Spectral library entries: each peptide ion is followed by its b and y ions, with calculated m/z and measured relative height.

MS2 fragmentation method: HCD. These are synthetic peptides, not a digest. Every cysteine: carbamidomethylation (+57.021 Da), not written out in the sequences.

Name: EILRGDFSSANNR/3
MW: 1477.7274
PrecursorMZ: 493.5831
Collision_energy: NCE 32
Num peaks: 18
175.119 23 y1
237.625 3 y4^2
243.134 5 b2
281.141 6 y5^2
289.162 10 y2
324.657 2 y6^2
403.205 62 y3
474.242 72 y4
561.274 100 y5
562.266 27 y10^2
618.808 57 y11^2
648.306 38 y6
675.350 8 y12^2
684.367 18 b6
795.374 4 y7
831.436 9 b7
918.468 3 b8
967.423 1 y9

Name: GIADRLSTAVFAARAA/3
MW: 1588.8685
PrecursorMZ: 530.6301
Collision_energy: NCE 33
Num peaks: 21
161.092 1 y2
171.113 10 b2
242.150 1 b3
303.672 13 y6^2
317.193 5 y3
353.206 3 y7^2
388.230 41 y4
407.725 2 b8^2
443.243 3 b9^2
459.267 75 y5
513.278 2 b5
606.336 100 y6
617.357 4 y12^2
674.870 5 y13^2
705.404 17 y7
710.389 47 y14^2
713.394 3 b7
776.441 4 y8
814.442 9 b8
885.479 36 b9
984.547 17 b10

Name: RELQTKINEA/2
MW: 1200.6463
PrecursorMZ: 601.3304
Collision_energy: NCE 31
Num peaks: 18
219.098 8 y2
286.151 8 b2
333.140 34 y3
378.722 8 b6^2
399.235 15 b3
435.264 49 b7^2
446.225 8 y4
492.285 47 b8^2
527.294 56 b4
556.807 58 b9^2
574.320 14 y5
628.341 87 b5
675.367 5 y6
756.436 100 b6
869.520 81 b7
916.510 2 y8
983.563 11 b8
1045.552 1 y9

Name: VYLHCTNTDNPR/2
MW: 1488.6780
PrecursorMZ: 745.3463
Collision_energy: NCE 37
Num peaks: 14
175.119 9 y1
263.139 35 b2
272.172 23 y2
386.215 56 y3
513.282 7 b4
557.738 41 y9^2
602.289 7 y5
614.280 5 y10^2
673.313 3 b5
716.332 16 y6
817.380 42 y7
977.411 100 y8
1114.469 39 y9
1227.553 11 y10

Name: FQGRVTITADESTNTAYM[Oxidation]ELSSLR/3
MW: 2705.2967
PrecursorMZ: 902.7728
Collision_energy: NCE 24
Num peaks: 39
175.119 34 y1
276.134 10 b2
288.203 17 y2
375.235 37 y3
452.256 7 b8^2
462.267 92 y4
507.750 12 y8^2
543.268 8 y9^2
545.288 29 b10^2
575.351 25 y5
588.325 5 b5
593.792 8 y10^2
609.809 24 b11^2
650.814 5 y11^2
653.325 8 b12^2
689.373 14 b6
701.338 7 y12^2
704.394 39 y6
744.854 5 y13^2
760.871 8 b14^2
802.457 39 b7
811.394 32 b15^2
846.913 5 b16^2
851.429 49 y7
928.445 5 b17^2
974.542 25 b9
1014.492 100 y8
1085.530 63 y9
1089.569 29 b10
1186.577 37 y10
1187.581 24 y21^2
1218.611 34 b11
1300.620 27 y11
1305.643 17 b12
1401.668 8 y12
1406.691 10 b13
1488.700 8 y13
1520.734 10 b14
1692.819 7 b16

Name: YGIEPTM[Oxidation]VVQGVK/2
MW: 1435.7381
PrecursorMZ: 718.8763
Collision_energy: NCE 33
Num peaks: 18
147.113 15 y1
221.092 46 b2
246.181 3 y2
303.203 16 y3
334.176 43 b3
431.261 20 y4
439.244 5 y8^2
463.219 19 b4
487.771 57 y9^2
530.330 19 y5
552.292 2 y10^2
629.398 13 y6
776.433 9 y7
877.481 11 y8
974.534 100 y9
1103.577 20 y10
1216.661 1 y11
1273.682 3 y12

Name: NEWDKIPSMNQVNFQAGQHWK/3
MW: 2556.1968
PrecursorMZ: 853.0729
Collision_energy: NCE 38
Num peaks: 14
147.113 41 y1
244.093 95 b2
333.192 43 y2
430.172 64 b3
470.251 69 y3
545.199 18 b4
655.331 40 y5
673.294 12 b5
726.368 56 y6
786.378 100 b6
854.427 17 y7
1001.495 34 y8
1115.538 60 y9
1214.607 11 y10

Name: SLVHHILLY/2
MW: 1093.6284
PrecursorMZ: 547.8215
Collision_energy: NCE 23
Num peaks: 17
182.081 20 y1
201.123 7 b2
295.165 38 y2
300.192 1 b3
344.200 6 b6^2
400.742 47 b7^2
408.249 3 y3
437.251 3 b4
447.763 6 y7^2
457.285 100 b8^2
574.310 7 b5
658.392 2 y5
687.394 20 b6
795.451 5 y6
800.478 57 b7
894.520 6 y7
913.562 18 b8

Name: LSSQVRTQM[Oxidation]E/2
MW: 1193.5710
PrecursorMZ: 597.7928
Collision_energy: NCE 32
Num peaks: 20
148.060 12 y1
201.123 44 b2
295.096 43 y2
416.214 7 b4
423.154 3 y3
450.749 6 b8^2
454.219 3 y7^2
497.735 6 y8^2
515.282 5 b5
524.202 4 y4
524.266 5 b9^2
541.251 4 y9^2
671.383 17 b6
680.303 68 y5
772.431 7 b7
779.372 74 y6
900.490 37 b8
907.430 37 y7
994.462 100 y8
1081.494 85 y9

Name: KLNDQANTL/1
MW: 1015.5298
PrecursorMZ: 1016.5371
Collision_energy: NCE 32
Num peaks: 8
356.229 25 b3
471.256 100 b4
546.288 11 y5
599.315 30 b5
670.352 80 b6
784.395 63 b7
885.442 48 b8
888.442 10 y8

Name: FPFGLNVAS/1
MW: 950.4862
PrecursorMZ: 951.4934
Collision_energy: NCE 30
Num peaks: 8
245.128 100 b2
392.197 22 b3
449.218 38 b4
562.302 48 b5
676.345 66 b6
775.414 47 b7
804.425 23 y8
846.451 24 b8

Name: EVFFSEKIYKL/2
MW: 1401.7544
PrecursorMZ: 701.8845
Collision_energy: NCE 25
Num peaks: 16
229.118 53 b2
260.197 33 y2
376.187 33 b3
423.260 13 y3
514.295 7 y8^2
523.255 7 b4
587.829 100 y9^2
636.337 20 b10^2
637.363 13 y10^2
664.439 13 y5
793.482 13 y6
880.514 47 y7
980.509 27 b8
1027.582 47 y8
1143.572 40 b9
1174.651 53 y9